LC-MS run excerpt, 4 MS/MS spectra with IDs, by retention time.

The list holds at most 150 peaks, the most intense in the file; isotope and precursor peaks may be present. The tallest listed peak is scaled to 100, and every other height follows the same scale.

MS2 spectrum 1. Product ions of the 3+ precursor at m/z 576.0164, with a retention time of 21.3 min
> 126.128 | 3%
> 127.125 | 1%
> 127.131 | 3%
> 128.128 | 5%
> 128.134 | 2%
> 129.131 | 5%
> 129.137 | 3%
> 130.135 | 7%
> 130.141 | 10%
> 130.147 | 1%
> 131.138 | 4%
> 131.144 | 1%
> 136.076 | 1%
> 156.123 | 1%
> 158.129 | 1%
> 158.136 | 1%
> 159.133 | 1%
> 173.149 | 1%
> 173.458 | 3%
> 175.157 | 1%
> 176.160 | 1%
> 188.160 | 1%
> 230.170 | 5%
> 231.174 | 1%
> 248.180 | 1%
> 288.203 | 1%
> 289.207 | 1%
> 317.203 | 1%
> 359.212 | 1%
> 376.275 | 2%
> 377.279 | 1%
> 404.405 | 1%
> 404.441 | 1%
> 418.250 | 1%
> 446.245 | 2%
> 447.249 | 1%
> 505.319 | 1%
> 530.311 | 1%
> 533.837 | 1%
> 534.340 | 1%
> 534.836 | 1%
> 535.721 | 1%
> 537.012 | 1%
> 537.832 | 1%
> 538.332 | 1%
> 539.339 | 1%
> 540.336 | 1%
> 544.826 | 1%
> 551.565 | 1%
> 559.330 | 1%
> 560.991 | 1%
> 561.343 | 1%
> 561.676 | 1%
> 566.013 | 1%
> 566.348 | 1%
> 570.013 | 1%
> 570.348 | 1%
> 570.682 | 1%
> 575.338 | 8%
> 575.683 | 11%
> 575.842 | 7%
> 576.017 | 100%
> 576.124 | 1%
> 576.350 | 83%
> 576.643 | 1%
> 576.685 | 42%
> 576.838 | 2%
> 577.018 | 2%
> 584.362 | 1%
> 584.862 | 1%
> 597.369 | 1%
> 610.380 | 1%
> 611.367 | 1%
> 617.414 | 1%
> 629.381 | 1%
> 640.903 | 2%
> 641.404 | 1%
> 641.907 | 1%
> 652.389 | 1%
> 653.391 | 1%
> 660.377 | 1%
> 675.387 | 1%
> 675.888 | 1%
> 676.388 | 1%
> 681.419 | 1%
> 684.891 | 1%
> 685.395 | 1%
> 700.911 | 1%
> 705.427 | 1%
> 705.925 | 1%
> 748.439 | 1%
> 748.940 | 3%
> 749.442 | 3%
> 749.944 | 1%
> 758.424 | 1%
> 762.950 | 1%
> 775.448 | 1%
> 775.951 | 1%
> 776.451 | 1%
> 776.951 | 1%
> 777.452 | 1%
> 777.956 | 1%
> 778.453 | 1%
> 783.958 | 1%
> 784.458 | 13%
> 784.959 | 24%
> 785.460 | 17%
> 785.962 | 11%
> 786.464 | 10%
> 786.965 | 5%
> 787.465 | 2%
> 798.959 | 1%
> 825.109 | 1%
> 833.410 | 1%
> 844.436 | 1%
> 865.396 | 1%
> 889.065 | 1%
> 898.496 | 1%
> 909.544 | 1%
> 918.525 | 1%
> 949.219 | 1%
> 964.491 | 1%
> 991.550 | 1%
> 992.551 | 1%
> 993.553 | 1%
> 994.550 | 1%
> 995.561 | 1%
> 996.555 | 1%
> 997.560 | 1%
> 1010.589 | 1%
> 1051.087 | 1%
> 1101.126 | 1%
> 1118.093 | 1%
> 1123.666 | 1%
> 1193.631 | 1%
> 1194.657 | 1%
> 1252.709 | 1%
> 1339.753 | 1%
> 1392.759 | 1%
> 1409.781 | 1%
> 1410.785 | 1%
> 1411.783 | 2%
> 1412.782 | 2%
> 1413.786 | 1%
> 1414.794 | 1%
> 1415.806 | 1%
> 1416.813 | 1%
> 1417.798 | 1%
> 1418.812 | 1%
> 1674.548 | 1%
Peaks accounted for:
376.275 y1
505.319 y2
652.389 y3
533.837 y5++
584.362 y6++
640.903 y7++
705.427 y8++
317.203 b1
446.245 b2
559.330 b3
660.377 b4
537.832 b6++
611.367 b7++
675.888 b8++
289.207 a1
418.250 a2
570.013 prec-H2O+++
576.017 prec+++
230.170 whole tag
126.128 tag reporter
127.125 tag reporter
127.131 tag reporter
128.128 tag reporter
128.134 tag reporter
129.131 tag reporter
129.137 tag reporter
130.135 tag reporter
130.141 tag reporter
130.147 tag reporter
131.138 tag reporter
131.144 tag reporter
231.174 whole tag 13C
377.279 y1 13C
447.249 b2 13C
534.340 y5++ 13C
538.332 b6++ 13C
570.348 prec-H2O+++ 13C
570.682 prec-H2O+++ 13C2
576.350 prec+++ 13C
576.685 prec+++ 13C2
577.018 prec+++ 13C3
584.862 y6++ 13C
641.404 y7++ 13C
641.907 y7++ 13C2
653.391 y3 13C
676.388 b8++ 13C
705.925 y8++ 13C
Peptide: (+229.16)-SELTGK(+229.16)FEK(+229.16) (0.99)
PTMs: a TMT 6/10/11-plex tag on the N-terminus, a TMT 6/10/11-plex tag on K6 and a TMT 6/10/11-plex tag on K9
Precursor mass error: -0.4 ppm
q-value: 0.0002
Species: Homo sapiens
Precursor neutral mass: 1725.027 Da

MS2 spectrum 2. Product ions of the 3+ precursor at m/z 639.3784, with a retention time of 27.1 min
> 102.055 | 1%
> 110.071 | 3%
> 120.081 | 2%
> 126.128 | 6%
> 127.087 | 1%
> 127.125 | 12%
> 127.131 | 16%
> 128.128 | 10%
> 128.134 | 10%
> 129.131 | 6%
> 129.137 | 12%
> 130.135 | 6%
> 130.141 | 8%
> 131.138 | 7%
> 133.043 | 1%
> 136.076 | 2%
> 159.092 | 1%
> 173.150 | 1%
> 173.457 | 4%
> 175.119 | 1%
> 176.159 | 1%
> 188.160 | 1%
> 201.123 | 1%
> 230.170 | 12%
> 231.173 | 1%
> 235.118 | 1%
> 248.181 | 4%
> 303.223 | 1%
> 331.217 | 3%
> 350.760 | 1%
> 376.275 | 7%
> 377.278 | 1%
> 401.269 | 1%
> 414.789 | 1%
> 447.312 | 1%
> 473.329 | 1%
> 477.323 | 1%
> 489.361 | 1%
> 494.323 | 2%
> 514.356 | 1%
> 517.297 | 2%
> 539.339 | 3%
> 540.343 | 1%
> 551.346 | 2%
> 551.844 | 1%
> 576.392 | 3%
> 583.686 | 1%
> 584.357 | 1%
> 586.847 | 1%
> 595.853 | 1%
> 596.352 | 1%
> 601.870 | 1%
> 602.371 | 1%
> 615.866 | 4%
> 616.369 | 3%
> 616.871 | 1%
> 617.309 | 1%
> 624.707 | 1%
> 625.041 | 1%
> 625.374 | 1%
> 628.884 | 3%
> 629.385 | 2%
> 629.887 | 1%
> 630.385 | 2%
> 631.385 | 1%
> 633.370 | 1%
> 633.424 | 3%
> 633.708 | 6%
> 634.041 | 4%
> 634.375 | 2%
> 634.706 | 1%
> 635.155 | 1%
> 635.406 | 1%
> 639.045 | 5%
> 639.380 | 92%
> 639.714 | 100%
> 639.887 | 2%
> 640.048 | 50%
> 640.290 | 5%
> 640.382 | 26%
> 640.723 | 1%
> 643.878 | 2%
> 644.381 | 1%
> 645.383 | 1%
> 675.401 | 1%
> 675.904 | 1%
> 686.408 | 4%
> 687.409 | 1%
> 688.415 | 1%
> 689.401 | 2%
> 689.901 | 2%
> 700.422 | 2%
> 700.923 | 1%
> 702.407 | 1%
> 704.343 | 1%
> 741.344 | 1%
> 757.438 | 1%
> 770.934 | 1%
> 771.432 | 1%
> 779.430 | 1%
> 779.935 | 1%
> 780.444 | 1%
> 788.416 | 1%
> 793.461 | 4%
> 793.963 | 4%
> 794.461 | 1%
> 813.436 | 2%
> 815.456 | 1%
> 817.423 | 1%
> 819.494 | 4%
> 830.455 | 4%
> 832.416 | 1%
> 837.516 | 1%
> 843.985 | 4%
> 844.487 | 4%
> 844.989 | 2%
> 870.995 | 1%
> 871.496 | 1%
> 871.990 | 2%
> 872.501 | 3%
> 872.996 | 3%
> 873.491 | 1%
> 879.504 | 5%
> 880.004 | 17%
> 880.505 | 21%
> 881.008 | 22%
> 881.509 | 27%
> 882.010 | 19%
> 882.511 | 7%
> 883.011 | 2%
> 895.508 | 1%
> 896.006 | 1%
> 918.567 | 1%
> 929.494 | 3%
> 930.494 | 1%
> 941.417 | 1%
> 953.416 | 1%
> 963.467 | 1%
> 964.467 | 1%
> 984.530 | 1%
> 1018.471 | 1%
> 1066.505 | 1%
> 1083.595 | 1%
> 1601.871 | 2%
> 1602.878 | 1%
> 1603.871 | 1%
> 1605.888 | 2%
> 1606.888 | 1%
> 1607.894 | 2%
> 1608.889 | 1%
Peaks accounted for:
376.275 y1
539.339 y2
686.408 y3
815.456 y4
929.494 y5
643.878 y6++
700.422 y7++
793.461 y8++
331.217 b1
517.297 b2
494.323 b4++
551.346 b5++
615.866 b6++
689.401 b7++
770.934 b8++
303.223 a1
633.370 prec-H2O+++
633.708 prec-NH3+++
639.380 prec+++
102.055 immonium E
120.081 immonium F
136.076 immonium Y
159.092 immonium W
230.170 whole tag
126.128 tag reporter
127.125 tag reporter
127.131 tag reporter
128.128 tag reporter
128.134 tag reporter
129.131 tag reporter
129.137 tag reporter
130.135 tag reporter
130.141 tag reporter
131.138 tag reporter
231.173 whole tag 13C
377.278 y1 13C
540.343 y2 13C
551.844 b5++ 13C
616.369 b6++ 13C
616.871 b6++ 13C2
634.041 prec-NH3+++ 13C
634.375 prec-NH3+++ 13C2
634.706 prec-NH3+++ 13C3
639.714 prec+++ 13C
640.048 prec+++ 13C2
640.382 prec+++ 13C3
644.381 y6++ 13C
687.409 y3 13C
689.901 b7++ 13C
700.923 y7++ 13C
771.432 b8++ 13C
793.963 y8++ 13C
794.461 y8++ 13C2
930.494 y5 13C
Peptide: (+229.16)-TWLK(+229.16)NEFYK(+229.16) (0.99)
PTMs: a TMT 6/10/11-plex tag on the N-terminus, a TMT 6/10/11-plex tag on K4 and a TMT 6/10/11-plex tag on K9
Precursor mass error: -2.2 ppm
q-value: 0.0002
Species: Homo sapiens
Precursor neutral mass: 1915.113 Da

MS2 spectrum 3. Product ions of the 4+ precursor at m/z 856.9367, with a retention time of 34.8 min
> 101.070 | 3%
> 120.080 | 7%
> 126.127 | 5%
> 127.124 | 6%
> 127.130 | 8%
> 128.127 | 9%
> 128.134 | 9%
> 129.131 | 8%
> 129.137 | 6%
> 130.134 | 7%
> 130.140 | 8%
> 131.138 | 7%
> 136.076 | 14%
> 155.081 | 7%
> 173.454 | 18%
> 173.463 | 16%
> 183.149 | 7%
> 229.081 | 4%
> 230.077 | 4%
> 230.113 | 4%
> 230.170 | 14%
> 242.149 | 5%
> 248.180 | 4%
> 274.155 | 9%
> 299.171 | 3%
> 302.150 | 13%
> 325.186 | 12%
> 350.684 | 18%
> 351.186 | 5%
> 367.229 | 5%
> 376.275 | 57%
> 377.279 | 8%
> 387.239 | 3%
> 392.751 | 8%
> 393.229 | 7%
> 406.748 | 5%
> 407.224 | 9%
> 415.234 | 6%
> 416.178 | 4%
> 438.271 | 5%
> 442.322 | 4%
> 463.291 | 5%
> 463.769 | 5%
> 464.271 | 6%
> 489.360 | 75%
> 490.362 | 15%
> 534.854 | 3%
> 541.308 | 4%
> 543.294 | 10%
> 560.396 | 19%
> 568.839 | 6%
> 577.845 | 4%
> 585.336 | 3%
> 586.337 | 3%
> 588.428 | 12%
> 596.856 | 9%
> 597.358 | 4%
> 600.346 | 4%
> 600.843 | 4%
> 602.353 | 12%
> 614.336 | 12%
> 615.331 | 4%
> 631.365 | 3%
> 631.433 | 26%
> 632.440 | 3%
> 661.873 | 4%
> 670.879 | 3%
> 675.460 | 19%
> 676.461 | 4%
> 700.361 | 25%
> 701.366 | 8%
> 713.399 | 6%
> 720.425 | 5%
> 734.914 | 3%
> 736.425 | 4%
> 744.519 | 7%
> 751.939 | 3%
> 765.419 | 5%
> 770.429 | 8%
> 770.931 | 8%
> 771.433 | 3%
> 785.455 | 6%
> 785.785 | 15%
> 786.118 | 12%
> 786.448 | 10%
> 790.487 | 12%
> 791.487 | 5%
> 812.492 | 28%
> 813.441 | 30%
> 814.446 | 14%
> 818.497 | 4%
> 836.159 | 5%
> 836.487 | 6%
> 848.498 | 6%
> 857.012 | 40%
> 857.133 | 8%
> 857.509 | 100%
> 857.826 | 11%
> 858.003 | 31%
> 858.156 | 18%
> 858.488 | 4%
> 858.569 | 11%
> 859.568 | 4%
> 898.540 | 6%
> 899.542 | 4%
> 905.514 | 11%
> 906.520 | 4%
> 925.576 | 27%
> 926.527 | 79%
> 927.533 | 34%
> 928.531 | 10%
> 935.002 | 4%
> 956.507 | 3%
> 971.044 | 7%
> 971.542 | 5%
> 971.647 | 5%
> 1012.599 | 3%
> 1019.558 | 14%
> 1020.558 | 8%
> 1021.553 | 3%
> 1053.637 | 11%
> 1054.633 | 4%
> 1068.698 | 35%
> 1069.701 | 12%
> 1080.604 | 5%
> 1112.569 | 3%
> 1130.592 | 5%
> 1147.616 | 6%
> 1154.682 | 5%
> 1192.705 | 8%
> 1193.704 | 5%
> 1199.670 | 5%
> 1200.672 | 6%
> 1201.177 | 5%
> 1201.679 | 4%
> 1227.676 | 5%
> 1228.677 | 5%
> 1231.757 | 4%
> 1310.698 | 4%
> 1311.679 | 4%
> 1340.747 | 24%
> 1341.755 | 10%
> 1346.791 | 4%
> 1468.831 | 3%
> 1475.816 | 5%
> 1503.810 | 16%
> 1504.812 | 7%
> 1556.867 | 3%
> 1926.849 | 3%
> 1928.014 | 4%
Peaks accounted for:
376.275 y1
489.360 y2
588.428 y3
675.460 y4
790.487 y5
905.514 y6
1019.558 y7
1147.616 y8
367.229 b1
585.336 b3
700.361 b4
350.684 b4++
813.441 b5
407.224 b5++
926.527 b6
463.769 b6++
1080.604 b8
1227.676 b9
614.336 b9++
1340.747 b10
670.879 b10++
734.914 b11++
770.429 b12++
1130.592 y8-NH3
661.873 b10-H2O++
785.455 a5
898.540 a6
1199.670 a9
155.081 internal-PG
230.077 internal-ND
242.149 internal-LQ
299.171 internal-QAV
302.150 internal-PGF
415.234 internal-LPGF
416.178 internal-VNDS
543.294 internal-PGFLQ
101.070 immonium Q
120.080 immonium F
136.076 immonium Y
230.170 whole tag
126.127 tag reporter
127.124 tag reporter
127.130 tag reporter
128.127 tag reporter
128.134 tag reporter
129.131 tag reporter
129.137 tag reporter
130.134 tag reporter
130.140 tag reporter
131.138 tag reporter
351.186 b4++ 13C
377.279 y1 13C
464.271 b6++ 13C
490.362 y2 13C
676.461 y4 13C
701.366 b4 13C
770.931 b12++ 13C
771.433 b12++ 13C2
791.487 y5 13C
814.446 b5 13C
899.542 a6 13C
906.520 y6 13C
927.533 b6 13C
928.531 b6 13C2
1020.558 y7 13C
1021.553 y7 13C2
1200.672 a9 13C
1201.679 a9 13C2
1228.677 b9 13C
1341.755 b10 13C
Peptide: (+229.16)-HFADLLPGFLQAVNDSC(+57.02)YQNDDSVLK(+229.16) (0.99)
PTMs: a TMT 6/10/11-plex tag on the N-terminus, carbamidomethylation on C17 and a TMT 6/10/11-plex tag on K26
Precursor mass error: +0.1 ppm
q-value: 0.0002
Species: Homo sapiens
Precursor neutral mass: 3423.718 Da
Further peaks fit a co-eluting peptide: (+229.16)-VLC(+57.02)PIIQTADYPINLAAIK(+229.16) (3+, m/z 857.84): b2 442.322, y3 560.396, b3 602.353, y4 631.433, y5 744.519, b5 812.492, b6 925.576, y7 971.647, b7 1053.637, y8 1068.698, b8 1154.682, y9 1231.757, y10 1346.791, b11 1503.810

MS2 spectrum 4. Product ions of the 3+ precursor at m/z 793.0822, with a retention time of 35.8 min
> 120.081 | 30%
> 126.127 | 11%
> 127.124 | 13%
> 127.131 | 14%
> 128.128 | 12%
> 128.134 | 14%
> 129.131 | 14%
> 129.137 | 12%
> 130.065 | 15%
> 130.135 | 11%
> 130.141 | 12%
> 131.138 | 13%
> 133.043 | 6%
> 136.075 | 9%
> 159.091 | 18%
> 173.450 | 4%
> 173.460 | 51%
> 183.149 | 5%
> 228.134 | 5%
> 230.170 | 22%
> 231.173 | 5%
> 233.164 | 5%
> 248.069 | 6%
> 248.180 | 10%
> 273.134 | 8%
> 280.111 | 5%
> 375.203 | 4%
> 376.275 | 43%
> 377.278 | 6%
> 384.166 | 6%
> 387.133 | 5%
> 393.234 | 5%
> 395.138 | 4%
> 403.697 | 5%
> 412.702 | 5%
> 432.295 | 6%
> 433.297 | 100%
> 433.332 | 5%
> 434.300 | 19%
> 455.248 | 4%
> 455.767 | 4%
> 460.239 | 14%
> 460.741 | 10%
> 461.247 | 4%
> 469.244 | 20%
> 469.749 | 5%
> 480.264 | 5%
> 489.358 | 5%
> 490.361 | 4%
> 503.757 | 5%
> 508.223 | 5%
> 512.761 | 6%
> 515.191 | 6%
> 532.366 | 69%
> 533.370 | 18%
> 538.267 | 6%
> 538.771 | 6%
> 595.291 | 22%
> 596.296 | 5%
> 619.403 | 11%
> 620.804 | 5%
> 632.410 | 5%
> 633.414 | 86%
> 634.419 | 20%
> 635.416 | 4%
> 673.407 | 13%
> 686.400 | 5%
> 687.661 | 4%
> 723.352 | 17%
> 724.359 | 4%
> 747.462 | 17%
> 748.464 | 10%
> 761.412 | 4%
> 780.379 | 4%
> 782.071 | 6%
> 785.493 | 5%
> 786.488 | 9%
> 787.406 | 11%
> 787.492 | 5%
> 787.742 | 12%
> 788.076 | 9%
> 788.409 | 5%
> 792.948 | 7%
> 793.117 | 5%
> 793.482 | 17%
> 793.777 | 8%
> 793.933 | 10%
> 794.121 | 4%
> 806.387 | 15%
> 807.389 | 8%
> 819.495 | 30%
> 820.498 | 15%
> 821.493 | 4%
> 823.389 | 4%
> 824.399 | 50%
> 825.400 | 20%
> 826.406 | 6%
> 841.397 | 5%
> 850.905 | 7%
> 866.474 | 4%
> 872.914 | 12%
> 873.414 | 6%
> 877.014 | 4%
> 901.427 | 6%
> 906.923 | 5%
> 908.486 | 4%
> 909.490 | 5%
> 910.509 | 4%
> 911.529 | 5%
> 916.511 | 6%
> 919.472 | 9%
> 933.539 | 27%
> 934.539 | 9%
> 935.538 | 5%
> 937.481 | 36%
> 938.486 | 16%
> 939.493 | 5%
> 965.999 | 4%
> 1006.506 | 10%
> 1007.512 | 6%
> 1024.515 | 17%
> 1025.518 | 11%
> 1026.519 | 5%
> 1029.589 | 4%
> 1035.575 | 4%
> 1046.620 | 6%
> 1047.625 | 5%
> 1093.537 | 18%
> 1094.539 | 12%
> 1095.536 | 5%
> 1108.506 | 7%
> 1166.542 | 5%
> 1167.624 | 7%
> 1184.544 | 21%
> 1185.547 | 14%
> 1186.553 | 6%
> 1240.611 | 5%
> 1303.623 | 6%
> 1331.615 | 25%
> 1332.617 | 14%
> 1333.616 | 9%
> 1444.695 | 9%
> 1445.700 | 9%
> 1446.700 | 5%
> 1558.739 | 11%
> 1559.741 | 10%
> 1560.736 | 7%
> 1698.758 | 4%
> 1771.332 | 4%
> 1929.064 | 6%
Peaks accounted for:
376.275 y1
433.297 y2
532.366 y3
633.414 y4
819.495 y5
933.539 y6
1046.620 y7
393.234 b1
480.264 b2
595.291 b3
723.352 b4
824.399 b5
937.481 b6
1024.515 b7
1184.544 b8
1331.615 b9
1444.695 b10
1558.739 b11
916.511 y6-NH3
1029.589 y7-NH3
806.387 b5-H2O
919.472 b6-H2O
1006.506 b7-H2O
1166.542 b8-H2O
909.490 a6
1303.623 a9
787.406 prec-NH3+++
228.134 internal-LN
248.069 internal-SC(+57.02)
375.203 internal-FLN
395.138 internal-SC(+57.02)F
508.223 internal-ISC(+57.02)F
120.081 immonium F
133.043 immonium C(cam)
136.075 immonium Y
159.091 immonium W
230.170 whole tag
126.127 tag reporter
127.124 tag reporter
127.131 tag reporter
128.128 tag reporter
128.134 tag reporter
129.131 tag reporter
129.137 tag reporter
130.135 tag reporter
130.141 tag reporter
131.138 tag reporter
231.173 whole tag 13C
377.278 y1 13C
434.300 y2 13C
533.370 y3 13C
596.296 b3 13C
634.419 y4 13C
724.359 b4 13C
787.742 prec-NH3+++ 13C
788.076 prec-NH3+++ 13C2
788.409 prec-NH3+++ 13C3
807.389 b5-H2O 13C
820.498 y5 13C
825.400 b5 13C
826.406 b5 13C2
934.539 y6 13C
935.538 y6 13C2
938.486 b6 13C
939.493 b6 13C2
1007.512 b7-H2O 13C
1025.518 b7 13C
1026.519 b7 13C2
1047.625 y7 13C
1185.547 b8 13C
1186.553 b8 13C2
1332.617 b9 13C
1333.616 b9 13C2
1445.700 b10 13C
1446.700 b10 13C2
1559.741 b11 13C
1560.736 b11 13C2
Peptide: (+229.16)-YSDQTISC(+57.02)FLNWTVGK(+229.16) (0.99)
PTMs: a TMT 6/10/11-plex tag on the N-terminus, carbamidomethylation on C8 and a TMT 6/10/11-plex tag on K16
Precursor mass error: +2.4 ppm
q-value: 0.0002
Species: Homo sapiens
Precursor neutral mass: 2376.225 Da

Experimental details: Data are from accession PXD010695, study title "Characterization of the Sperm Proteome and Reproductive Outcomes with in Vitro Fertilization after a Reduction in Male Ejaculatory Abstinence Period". The analysed material came from Homo sapiens. The study asks why semen from a short ejaculatory abstinence gives better sperm quality and IVF outcomes. Normal men gave a semen sample after 3–7 days of abstinence and a second one after 1–3 hours, and sperm proteomes and protein lysine modifications were compared between the two abstinence periods. The sample: material: sperm from semen; clinical group: normal. Protease used: trypsin. Precursors were fragmented using HCD; instrument: Orbitrap Fusion.